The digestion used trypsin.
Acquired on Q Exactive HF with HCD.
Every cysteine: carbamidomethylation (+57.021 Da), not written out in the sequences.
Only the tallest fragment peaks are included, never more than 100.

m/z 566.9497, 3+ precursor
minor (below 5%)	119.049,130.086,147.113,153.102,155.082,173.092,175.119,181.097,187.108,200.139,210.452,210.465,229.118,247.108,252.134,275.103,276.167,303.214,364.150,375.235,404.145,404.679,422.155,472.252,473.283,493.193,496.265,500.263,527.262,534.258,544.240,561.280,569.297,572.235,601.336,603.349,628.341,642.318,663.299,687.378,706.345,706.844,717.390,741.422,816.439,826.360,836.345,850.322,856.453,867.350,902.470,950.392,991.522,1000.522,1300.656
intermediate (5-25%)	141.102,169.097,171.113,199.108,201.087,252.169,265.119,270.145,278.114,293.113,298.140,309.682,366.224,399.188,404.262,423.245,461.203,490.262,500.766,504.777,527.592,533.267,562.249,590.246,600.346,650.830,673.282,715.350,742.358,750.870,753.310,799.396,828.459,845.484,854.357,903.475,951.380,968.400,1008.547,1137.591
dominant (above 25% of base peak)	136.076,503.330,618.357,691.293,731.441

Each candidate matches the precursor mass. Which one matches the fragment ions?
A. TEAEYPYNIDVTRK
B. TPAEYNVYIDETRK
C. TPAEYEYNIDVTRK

C: TPAEYEYNIDVTRK. Totals of matched b and y ions: 17 for A, 14 for B and 27 for C.

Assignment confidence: 99%
Assignments: 147.113 is y1+; 303.214 is y2+; 404.262 is y3+; 503.330 is y4+; 252.169 is y4++; 618.357 is y5+; 309.682 is y5++; 731.441 is y6+; 366.224 is y6++; 845.484 is y7+; 423.245 is y7++; 1008.547 is y8+; 504.777 is y8++; 1137.591 is y9+; 569.297 is y9++; 1300.656 is y10+; 650.830 is y10++; 715.350 is y11++; 750.870 is y12++; 799.396 is y13++; 533.267 is y13+++; 199.108 is b2+; 270.145 is b3+; 399.188 is b4+; 562.249 is b5+; 691.293 is b6+; 854.357 is b7+; 968.400 is b8+; 130.086 is y1-NH3+; 600.346 is y5-H2O+; 601.336 is y5-NH3+; 828.459 is y7-NH3+; 991.522 is y8-NH3+; 496.265 is y8-NH3++; 642.318 is y10-NH3++; 706.345 is y11-H2O++; 706.844 is y11-NH3++; 742.358 is y12-NH3++; 181.097 is b2-H2O+; 252.134 is b3-H2O+; 544.240 is b5-H2O+; 673.282 is b6-H2O+; 836.345 is b7-H2O+; 950.392 is b8-H2O+; 951.380 is b8-NH3+; 171.113 is a2+; 534.258 is a5+; 663.299 is a6+; 826.360 is a7+; 141.102 is PA-CO internal; 169.097 is PA internal; 173.092 is AE-CO internal; 201.087 is AE internal; 229.118 is ID internal; 265.119 is EY-CO internal; 275.103 is EY-H2O internal; 278.114 is YN internal; 293.113 is EY internal; 298.140 is PAE internal; 364.150 is AEY internal; 404.145 is EYE-H2O internal; 422.155 is EYE internal; 461.203 is PAEY internal; 472.252 is DVTR internal; 493.193 is AEYE internal; 590.246 is PAEYE internal; 753.310 is PAEYEY internal; 136.076 is imm Y